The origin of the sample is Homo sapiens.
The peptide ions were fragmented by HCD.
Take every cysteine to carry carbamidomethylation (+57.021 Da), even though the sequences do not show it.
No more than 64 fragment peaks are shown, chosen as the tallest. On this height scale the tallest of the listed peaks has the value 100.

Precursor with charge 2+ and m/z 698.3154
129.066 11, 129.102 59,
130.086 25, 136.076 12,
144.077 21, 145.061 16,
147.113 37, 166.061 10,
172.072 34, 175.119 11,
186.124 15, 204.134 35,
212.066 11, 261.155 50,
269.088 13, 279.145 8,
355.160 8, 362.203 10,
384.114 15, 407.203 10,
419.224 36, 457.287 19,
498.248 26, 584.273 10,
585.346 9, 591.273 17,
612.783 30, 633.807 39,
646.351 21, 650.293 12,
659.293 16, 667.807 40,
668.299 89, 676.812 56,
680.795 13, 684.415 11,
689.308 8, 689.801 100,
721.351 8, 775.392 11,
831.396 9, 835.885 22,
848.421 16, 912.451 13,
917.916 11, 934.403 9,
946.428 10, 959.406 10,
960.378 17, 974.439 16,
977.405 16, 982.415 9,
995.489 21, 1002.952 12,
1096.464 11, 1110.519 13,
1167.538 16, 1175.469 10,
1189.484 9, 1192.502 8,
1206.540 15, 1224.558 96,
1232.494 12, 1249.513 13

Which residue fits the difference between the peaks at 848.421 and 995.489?
Measured gap 147.068 versus residue mass 147.068: a match to phenylalanine (F).

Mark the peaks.
147.113 y1, 204.134 y2, 261.155 y3, 362.203 y4, 419.224 y5, 591.273 y7, 848.421 y9, 995.489 y10, 498.248 y10(2+), 1110.519 y11, 1167.538 y12, 584.273 y12(2+), 1224.558 y13, 612.783 y13(2+), 172.072 b1, 977.405 b9, 1192.502 b12, 1249.513 b13, 129.102 y1-H2O, 130.086 y1-NH3, 186.124 y2-H2O, 831.396 y9-NH3, 1206.540 y13-H2O, 212.066 b2-NH3, 269.088 b3-NH3, 384.114 b4-NH3, 960.378 b9-NH3, 1175.469 b12-NH3, 1232.494 b13-NH3, 144.077 a1, 689.308 p-H2O(2+), 689.801 p-NH3(2+)

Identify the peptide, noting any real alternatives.
(+43.01)-QGGDFTRGDGTGGK, 0.99